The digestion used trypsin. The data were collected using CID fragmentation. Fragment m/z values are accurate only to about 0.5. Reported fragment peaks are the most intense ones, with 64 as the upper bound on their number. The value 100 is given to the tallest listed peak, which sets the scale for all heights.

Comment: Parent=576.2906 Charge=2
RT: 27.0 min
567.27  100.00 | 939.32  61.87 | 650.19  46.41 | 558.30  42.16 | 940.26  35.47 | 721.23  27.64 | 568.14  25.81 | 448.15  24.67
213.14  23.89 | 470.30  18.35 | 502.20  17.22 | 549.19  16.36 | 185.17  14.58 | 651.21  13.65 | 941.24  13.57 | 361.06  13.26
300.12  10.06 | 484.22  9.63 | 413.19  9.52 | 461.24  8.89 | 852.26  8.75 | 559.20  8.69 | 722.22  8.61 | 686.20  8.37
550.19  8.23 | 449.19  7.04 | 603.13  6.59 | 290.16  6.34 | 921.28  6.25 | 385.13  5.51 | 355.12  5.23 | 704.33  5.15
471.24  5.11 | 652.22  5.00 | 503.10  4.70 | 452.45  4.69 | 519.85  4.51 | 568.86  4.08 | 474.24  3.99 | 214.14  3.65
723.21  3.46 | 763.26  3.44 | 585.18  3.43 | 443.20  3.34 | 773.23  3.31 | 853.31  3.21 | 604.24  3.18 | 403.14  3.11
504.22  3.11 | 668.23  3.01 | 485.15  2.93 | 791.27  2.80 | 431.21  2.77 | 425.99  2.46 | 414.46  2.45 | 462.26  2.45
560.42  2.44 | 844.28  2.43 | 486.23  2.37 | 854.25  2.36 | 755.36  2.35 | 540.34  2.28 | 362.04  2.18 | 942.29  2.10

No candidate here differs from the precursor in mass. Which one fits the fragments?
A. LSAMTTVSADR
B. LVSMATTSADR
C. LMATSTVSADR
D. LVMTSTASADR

Option B. The counts of b and y ions that match are 8 for A, 17 for B, 7 for C and 9 for D.

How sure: high
Fragment ions: precursor-H2O++ 567.27, y9 939.32, y6 650.19, y9 13C 940.26, y7 721.23, y4 448.15, b2 213.14, y9++ 470.30, b5 502.20, y5 549.19, a2 185.17, y6 13C 651.21, y3 361.06, b3 300.12, b5-H2O 484.22, b4-H2O 413.19, y9-H2O++ 461.24, y8 852.26, y7 13C 722.22, b7-H2O 686.20, y4 13C 449.19, y2 290.16, y9-H2O 921.28, b7 704.33, b5 13C 503.10, a5 474.24, b6-H2O 585.18, b8-H2O 773.23, y8 13C 853.31, a4 403.14, b5-H2O 13C 485.15, b8 791.27, b4 431.21, b9-H2O 844.28, y3 13C 362.04